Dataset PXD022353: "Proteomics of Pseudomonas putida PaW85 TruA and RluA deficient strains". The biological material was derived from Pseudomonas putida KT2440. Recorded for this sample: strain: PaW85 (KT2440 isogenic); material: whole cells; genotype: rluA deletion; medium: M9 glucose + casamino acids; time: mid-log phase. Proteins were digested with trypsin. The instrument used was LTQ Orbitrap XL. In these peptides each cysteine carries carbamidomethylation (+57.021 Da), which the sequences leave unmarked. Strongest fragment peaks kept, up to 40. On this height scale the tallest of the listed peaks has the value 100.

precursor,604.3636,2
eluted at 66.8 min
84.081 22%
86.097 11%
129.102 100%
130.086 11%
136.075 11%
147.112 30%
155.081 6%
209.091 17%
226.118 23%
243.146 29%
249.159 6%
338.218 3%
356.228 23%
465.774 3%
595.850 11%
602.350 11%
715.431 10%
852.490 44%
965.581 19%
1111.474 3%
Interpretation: NKIHIVNLEK (99%)
PTMs: none
Chemical formula: C54H94N16O15
Mass error: +3.5 ppm
Matched intensity: 89%
From protein: Small ribosomal subunit protein uS2 (rpsB, Q88MI0)
Protein positions: 36-45
Species: Pseudomonas putida
Neutral mass: 1206.713 Da
Fragment assignments:
* 84.081 = K-NH3 immonium
* 86.097 = L/I immonium
* 129.102 = y1-H2O
* 130.086 = y1-NH3
* 147.112 = y1
* 226.118 = b2-NH3
* 243.146 = b2
* 338.218 = b3-H2O
* 356.228 = b3
* 595.850 = precursor-NH3²⁺
* 602.350 = y5
* 715.431 = y6
* 852.490 = y7
* 965.581 = y8